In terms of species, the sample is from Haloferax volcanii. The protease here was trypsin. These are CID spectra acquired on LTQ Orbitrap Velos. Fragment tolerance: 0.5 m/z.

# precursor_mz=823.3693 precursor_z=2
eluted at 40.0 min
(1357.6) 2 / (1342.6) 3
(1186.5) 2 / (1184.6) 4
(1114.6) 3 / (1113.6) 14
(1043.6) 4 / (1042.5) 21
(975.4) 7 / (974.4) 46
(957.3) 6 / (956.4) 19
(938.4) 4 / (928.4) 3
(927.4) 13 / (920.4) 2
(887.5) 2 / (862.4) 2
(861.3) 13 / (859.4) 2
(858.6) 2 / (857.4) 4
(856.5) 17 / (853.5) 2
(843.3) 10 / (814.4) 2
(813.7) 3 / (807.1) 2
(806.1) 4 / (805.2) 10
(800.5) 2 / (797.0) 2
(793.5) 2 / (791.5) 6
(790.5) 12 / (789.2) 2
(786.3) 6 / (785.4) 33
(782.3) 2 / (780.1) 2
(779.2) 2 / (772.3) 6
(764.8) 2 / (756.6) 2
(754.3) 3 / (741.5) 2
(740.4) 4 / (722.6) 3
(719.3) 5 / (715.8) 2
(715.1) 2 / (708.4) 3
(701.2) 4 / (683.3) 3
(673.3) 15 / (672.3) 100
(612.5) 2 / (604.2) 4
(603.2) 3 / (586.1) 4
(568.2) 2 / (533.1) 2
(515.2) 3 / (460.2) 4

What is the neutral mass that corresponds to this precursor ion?
The value is 1644.724 Da, the product of (m/z − 1.00728) and 2.

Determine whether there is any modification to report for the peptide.
No modifications to list.

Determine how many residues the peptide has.
17 amino acid residues.

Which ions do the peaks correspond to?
{"460.2": "y_4", "672.3": "y_6", "785.4": "y_7", "856.5": "y_8", "927.4": "y_9", "1042.5": "y_10", "1113.6": "y_11", "1184.6": "y_12", "533.1": "b_6", "604.2": "b_7", "719.3": "b_8", "861.3": "b_10", "974.4": "b_11", "1342.6": "b_15", "515.2": "b_6-H2O", "701.2": "b_8-H2O", "772.3": "b_9-H2O", "843.3": "b_10-H2O", "956.4": "b_11-H2O", "814.4": "prec-H2O 2+", "673.3": "y_6 13C", "786.3": "y_7 13C", "857.4": "y_8 13C", "862.4": "b_10 13C", "928.4": "y_9 13C", "957.3": "b_11-H2O 13C", "975.4": "b_11 13C", "1043.6": "y_10 13C", "1114.6": "y_11 13C"}

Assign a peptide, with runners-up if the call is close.
SDDGSAADAALPDGVER
Match confidence: 99%

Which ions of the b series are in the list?
b6, b7, b8, b10, b11 and b15.

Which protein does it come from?
Fibrillarin-like rRNA/tRNA 2'-O-methyltransferase (flpA, A0A8T5CZ49), residues 2 to 18.